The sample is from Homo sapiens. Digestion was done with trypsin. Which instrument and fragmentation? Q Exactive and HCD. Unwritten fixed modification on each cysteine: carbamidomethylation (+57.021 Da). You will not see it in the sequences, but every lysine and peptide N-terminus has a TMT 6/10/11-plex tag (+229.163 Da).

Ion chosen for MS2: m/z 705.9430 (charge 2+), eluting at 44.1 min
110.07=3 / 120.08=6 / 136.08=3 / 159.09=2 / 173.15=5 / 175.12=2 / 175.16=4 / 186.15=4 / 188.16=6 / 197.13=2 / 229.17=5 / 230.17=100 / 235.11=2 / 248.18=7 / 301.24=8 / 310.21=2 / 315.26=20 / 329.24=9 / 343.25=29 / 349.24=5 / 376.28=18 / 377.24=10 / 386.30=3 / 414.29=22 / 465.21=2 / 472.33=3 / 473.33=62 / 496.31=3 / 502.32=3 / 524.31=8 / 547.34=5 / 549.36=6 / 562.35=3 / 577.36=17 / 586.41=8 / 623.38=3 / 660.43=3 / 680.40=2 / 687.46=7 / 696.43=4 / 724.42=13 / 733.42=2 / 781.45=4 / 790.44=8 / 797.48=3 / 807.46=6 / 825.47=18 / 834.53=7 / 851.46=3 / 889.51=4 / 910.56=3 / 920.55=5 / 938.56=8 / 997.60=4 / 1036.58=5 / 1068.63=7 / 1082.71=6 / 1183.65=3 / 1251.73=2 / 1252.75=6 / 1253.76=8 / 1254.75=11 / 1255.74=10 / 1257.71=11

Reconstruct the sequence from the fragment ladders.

With a charge of 2+, the precursor at m/z 705.9430 amounts to 1409.871 Da as a neutral molecule.

From a start of water plus a proton (19.018), the y ions read from the C-terminal end:
y1 376.28: +357.26 = K(+229.16)
y2 473.33: +97.05 = P
y3 586.41: +113.08 = L/I
y4 687.46: +101.05 = T
y5 834.53: +147.07 = F
y6 997.60: +163.07 = Y
y7 1068.63: +71.03 = A
MH+ minus the last y ion: 342.25 = L/I with the terminal +229.16

b-ion ladder, read starting at the N-terminus, from a single proton (1.007):
b1 343.25: +342.24 = L/I with the terminal +229.16
b2 414.29: +71.04 = A
b3 577.36: +163.07 = Y
b4 724.42: +147.06 = F
b5 825.47: +101.05 = T
b6 938.56: +113.09 = L/I
From the last b ion up to MH+ less water: 454.31 = a gap, perhaps K(+229.16) + P

The matching peptide is IAYFTLPK; 1409.869 Da is its calculated mass. The ladders do not distinguish L from I.

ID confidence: 99%
Peak labels:
376.28  y1
473.33  y2
586.41  y3
687.46  y4
834.53  y5
997.60  y6
1068.63  y7
343.25  b1
414.29  b2
577.36  b3
724.42  b4
825.47  b5
938.56  b6
807.46  b5-H2O
920.55  b6-H2O
315.26  a1
386.30  a2
549.36  a3
696.43  a4
797.48  a5
910.56  a6
235.11  internal AY
120.08  imm F
136.08  imm Y
230.17  tag ion